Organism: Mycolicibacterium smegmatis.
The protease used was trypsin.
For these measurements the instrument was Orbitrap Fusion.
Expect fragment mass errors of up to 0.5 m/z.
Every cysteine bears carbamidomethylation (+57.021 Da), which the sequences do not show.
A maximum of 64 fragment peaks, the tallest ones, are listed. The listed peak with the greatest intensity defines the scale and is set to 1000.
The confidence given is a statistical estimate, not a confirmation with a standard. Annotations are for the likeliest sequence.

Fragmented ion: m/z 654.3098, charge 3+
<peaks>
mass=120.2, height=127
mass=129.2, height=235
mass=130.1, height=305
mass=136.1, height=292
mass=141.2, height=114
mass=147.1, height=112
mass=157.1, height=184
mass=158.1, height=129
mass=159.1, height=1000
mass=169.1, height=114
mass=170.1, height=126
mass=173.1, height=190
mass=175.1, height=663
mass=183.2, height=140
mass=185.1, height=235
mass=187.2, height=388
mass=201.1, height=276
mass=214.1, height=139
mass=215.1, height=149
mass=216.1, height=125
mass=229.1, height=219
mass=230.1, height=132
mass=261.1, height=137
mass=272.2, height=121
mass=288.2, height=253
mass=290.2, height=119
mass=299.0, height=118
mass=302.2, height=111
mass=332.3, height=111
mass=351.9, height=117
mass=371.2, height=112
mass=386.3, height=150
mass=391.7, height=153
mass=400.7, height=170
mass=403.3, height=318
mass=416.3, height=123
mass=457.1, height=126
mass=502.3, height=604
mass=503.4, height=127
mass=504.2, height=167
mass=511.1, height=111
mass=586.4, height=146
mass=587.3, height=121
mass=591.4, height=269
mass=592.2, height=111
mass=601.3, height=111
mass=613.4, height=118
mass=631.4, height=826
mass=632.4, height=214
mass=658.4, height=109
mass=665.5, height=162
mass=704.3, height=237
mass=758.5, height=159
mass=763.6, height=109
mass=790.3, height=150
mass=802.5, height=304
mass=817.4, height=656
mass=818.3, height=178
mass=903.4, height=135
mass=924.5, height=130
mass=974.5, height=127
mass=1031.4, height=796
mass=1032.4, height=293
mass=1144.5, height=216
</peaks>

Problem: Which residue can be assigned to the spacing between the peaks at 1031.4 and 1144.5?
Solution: The observed gap, 113.1, agrees with the residue mass of leucine or isoleucine (L/I), 113.1.

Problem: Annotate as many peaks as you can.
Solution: 159.1 immonium W, 631.4 y5, 1031.4 b10, 175.1 y1, 817.4 y6, 502.3 y4, 403.3 y3, 802.5 b7, 1032.4 b10 isotope, 136.1 b3^2, 229.1 b4^2, 1144.5 b11, 632.4 y5 isotope, 157.1 y1-H2O, 818.3 y6 isotope, 386.3 y3-NH3, 586.4 b5, 214.1 b2, 503.4 y4 isotope, 272.2 y2-H2O, 290.2 y2

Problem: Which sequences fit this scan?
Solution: GRGWETDGGDLWEVLDR
How sure: near certain

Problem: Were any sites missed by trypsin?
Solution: The missed-cleavage count is 1, with no cut after R2.